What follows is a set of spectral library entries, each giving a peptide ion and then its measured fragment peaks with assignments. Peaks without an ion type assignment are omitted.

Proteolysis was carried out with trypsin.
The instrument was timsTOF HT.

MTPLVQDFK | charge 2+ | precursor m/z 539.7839
947.529,2 [y8]
846.470,40 [y7]
749.418,8 [y6]
636.333,19 [y5]
553.297,16 [internal PLVQD]
537.266,15 [y4]
520.238,7 [y4-NH3]
519.256,3 [y4-H2O]
456.247,2 [internal LVQD]
438.270,7 [internal PLVQ]
409.206,13 [y3]
391.194,1 [y3-H2O]
391.159,3 [internal QDF]
343.161,17 [internal VQD]
341.219,1 [internal LVQ]
330.146,1 [b3]
312.189,3 [internal TPL]
312.140,2 [b3-H2O]
310.212,18 [internal PLV]
294.181,79 [y2]
277.155,3 [y2-NH3]
276.169,5 [y2-H2O]
244.093,12 [internal QD]
233.096,44 [b2]
228.132,8 [internal VQ]
215.087,6 [b2-H2O]
211.144,48 [internal PL]
205.100,100 [a2]
199.108,2 [internal TP]
183.151,13 [internal PL-CO]
70.064,6 [P immonium]
P(correct): 99%

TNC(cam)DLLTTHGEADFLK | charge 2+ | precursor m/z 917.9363
779.395,5 [y7]
722.369,3 [y6]
604.232,4 [b5]
593.325,6 [y5]
586.240,3 [b5-H2O]
522.298,4 [y4]
503.189,4 [internal NC(cam)DL]
491.153,37 [b4]
474.126,13 [b4-NH3]
425.176,3 [internal THGE]
407.266,15 [y3]
390.109,17 [internal NC(cam)D]
389.149,24 [internal C(cam)DL]
376.129,16 [b3]
373.133,5 [internal GEAD]
359.105,3 [b3-NH3]
348.135,5 [a3]
334.141,6 [internal ADF]
276.064,52 [internal C(cam)D]
275.081,15 [internal NC(cam)]
260.197,37 [y2]
248.072,4 [internal C(cam)D-CO]
247.084,4 [internal NC(cam)-CO]
242.188,4 [y2-H2O]
239.115,7 [internal TH]
229.120,4 [internal DL]
216.098,100 [b2]
199.070,7 [b2-NH3]
198.085,5 [b2-H2O]
188.103,3 [a2]
P(correct): 99%

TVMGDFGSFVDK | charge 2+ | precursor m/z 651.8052
1102.480,15 [y10]
971.443,15 [y9]
914.417,4 [y8]
799.394,10 [y7]
595.307,8 [y5]
508.274,16 [y4]
504.211,3 [b5]
451.163,3 [internal MGDF]
449.205,2 [y8-NH3(2+)]
439.196,3 [internal FGSF]
407.154,2 [internal DFGS]
403.163,3 [internal VMGD]
391.196,5 [y7-H2O(2+)]
377.146,5 [internal GDFG]
361.206,32 [y3]
343.192,3 [y3-H2O]
332.162,8 [b3]
320.123,5 [internal GDF]
314.153,3 [b3-H2O]
304.095,50 [internal MGD]
292.128,10 [internal FGS]
274.118,9 [internal FGS-H2O]
263.104,4 [internal DF]
262.139,58 [y2]
247.141,2 [internal FV]
244.127,5 [y2-H2O]
235.109,13 [internal SF]
231.114,8 [internal VM]
219.149,3 [internal FV-CO]
207.112,6 [internal SF-CO]
203.122,16 [internal VM-CO]
201.123,100 [b2]
189.070,3 [internal MG]
173.128,17 [a2]
P(correct): 99%